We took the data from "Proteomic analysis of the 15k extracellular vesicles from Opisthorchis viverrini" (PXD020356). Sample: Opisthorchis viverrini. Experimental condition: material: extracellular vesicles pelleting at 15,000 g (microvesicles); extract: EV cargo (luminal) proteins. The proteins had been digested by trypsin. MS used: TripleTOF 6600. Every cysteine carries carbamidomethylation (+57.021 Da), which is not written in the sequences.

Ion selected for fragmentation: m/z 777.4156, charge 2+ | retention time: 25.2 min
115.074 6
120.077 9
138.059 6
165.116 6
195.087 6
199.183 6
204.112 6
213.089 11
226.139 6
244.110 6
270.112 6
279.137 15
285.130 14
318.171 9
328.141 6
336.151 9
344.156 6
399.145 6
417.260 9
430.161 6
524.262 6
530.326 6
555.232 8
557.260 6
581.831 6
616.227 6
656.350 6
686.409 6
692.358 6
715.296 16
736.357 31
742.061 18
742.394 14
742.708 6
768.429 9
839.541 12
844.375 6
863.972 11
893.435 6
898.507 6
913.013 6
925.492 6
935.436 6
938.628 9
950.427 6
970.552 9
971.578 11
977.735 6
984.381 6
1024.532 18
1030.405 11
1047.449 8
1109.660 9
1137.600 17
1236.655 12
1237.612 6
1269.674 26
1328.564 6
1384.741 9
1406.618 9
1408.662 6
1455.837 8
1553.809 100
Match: HFCGNVPIVLVGNK - 0.99
Modifications: only the fixed ones
Chemical formula: C70H112N20O18S
Precursor error: -1.1 ppm
Matched intensity: 35%
Bonds covered: 7 of 13
Observed mass: 1552.817 Da
Residues the ladder does not order: H1-F2, G4-N5, P7-V9, G12-K14
Peak annotations: 1553.809 (prec), 1269.674 (y12), 1137.600 (b10), 715.296 (b6), 285.130 (b2), 839.541 (y8), 1236.655 (b11), 1109.660 (y11), 318.171 (y3), 530.326 (y5), 616.227 (b5)